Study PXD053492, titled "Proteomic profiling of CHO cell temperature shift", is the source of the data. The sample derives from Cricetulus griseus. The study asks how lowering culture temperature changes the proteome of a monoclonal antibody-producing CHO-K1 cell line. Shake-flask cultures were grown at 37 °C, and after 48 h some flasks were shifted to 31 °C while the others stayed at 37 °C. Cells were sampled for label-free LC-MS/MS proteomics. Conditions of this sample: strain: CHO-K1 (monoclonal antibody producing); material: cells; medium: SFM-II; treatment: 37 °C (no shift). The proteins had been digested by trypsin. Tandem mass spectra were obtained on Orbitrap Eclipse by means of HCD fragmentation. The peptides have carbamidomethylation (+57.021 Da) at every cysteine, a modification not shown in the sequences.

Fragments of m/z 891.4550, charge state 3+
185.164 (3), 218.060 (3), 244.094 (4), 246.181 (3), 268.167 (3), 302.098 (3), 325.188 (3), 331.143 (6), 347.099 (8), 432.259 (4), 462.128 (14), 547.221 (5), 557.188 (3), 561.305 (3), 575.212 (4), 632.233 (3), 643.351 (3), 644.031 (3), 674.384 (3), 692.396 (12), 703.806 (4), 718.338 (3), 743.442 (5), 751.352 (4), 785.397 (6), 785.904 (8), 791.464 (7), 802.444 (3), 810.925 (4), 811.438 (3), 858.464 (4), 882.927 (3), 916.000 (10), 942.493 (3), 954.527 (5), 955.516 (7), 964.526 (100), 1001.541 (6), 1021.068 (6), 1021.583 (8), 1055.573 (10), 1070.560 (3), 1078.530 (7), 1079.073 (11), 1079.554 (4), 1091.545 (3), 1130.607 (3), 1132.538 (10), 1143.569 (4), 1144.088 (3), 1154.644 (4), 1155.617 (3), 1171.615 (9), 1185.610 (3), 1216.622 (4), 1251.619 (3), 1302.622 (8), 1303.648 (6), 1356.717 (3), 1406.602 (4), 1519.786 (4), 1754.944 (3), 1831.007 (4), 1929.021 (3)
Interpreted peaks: CG internal = 218.060, GED internal = 302.098, b3 = 331.143, CGE internal = 347.099, CGED internal = 462.128, b6 = 632.233, y6 = 743.442, y13^2 = 810.925, y7 = 858.464, y15^2 = 916.000, y16-H2O^2 = 955.516, y16^2 = 964.526, y17^2 = 1021.068, y20^2 = 1171.615, y21^2 = 1251.619, y15 = 1831.007
Candidates, best first:
1. AVCGEDLPPLTYEQLKDLNLLDR: strong
PTMs: only the fixed ones
Elemental formula: C117H190N30O39S
Monoisotopic mass: 2671.3527 Da
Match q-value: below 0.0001
Residues the ladder does not order: A1-V2, G4-D6, P9-L10, T11-K16, L18-R23
Likely co-fragmented peptide: NEDEDSPNKLYTLVTYVPVTTFK/3 at m/z 891.78, with b2 = 244.094, y6 = 692.396, y7 = 791.464, y8 = 954.527, y9 = 1055.573, y10 = 1154.644, b12 = 1406.602